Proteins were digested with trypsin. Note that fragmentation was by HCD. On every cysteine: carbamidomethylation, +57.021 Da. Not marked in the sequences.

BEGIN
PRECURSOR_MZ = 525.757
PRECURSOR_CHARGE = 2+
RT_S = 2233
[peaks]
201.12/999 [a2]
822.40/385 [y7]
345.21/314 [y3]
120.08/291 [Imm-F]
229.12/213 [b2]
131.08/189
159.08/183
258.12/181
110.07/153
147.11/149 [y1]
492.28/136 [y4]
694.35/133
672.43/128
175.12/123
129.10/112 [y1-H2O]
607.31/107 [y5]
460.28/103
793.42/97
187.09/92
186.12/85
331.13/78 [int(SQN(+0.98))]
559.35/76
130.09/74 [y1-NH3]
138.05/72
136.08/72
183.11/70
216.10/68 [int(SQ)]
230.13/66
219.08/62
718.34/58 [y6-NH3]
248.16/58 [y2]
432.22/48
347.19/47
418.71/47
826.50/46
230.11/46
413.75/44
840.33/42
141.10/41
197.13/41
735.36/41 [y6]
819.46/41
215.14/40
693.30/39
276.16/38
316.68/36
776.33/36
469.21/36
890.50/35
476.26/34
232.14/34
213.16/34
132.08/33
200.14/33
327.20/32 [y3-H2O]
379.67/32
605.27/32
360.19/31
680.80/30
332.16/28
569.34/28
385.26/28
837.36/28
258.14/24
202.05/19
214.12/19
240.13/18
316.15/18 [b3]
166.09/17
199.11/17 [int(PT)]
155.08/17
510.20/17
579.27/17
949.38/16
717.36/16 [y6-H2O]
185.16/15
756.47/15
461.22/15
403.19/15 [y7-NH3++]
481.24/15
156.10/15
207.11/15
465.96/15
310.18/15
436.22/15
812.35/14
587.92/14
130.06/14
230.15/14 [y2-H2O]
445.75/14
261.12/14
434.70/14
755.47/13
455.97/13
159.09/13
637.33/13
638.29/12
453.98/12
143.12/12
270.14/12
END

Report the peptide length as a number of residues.
9 amino acid residues.

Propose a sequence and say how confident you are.
- DLSQN(+0.98)FPTK (99%)

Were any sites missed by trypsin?
It has none.

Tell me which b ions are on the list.
b2 and b3.

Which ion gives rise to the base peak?
Identity of m/z 201.12: a2 - the first 2 residues (DL), charge 1+, minus CO.

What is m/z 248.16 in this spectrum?
The ion y2 gives the peak at m/z 248.16; it corresponds to the last 2 residues (TK), charge 1+.